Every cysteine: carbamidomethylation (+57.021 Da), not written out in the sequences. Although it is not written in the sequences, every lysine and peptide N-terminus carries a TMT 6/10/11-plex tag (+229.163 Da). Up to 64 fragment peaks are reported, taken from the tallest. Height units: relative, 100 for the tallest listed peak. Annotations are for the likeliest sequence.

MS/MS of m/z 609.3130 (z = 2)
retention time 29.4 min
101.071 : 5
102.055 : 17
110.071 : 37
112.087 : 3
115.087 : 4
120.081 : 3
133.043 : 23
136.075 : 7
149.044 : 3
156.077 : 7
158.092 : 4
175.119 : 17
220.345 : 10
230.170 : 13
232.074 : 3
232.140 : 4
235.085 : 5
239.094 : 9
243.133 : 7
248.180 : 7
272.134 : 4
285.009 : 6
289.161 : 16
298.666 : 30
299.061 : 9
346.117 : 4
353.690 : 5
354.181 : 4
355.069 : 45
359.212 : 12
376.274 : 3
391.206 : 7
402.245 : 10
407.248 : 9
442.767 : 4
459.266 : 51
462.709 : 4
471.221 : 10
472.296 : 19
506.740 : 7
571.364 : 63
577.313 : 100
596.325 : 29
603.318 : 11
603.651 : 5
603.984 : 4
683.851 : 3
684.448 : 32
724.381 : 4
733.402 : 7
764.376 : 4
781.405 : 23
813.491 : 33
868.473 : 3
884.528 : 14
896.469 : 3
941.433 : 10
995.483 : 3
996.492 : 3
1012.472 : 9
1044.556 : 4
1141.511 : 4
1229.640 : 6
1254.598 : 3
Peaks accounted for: 175.119 (y1+), 733.402 (b4+), 896.469 (b5+), 158.092 (y1-NH3+), 868.473 (a5+), 577.313 (prec-CH4SO++), 102.055 (imm. E), 112.087 (imm. R-NH3), 120.081 (imm. F), 136.075 (imm. Y), 230.170 (intact tag)
Matches:
1) FLNEYM[Oxidation]R 90%
Theoretical neutral mass: 1216.6113 Da
Precursor mass error: +0.1 ppm
Share of listed intensity explained: 22%
Bond coverage: 3 of 6
Taxon: Oceanidesulfovibrio marinus

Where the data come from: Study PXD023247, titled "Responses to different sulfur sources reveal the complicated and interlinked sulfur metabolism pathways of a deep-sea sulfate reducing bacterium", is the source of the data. The analysed material came from Oceanidesulfovibrio marinus. The enzyme used for digestion was trypsin. Acquisition details: instrument Q Exactive Plus, fragmentation HCD.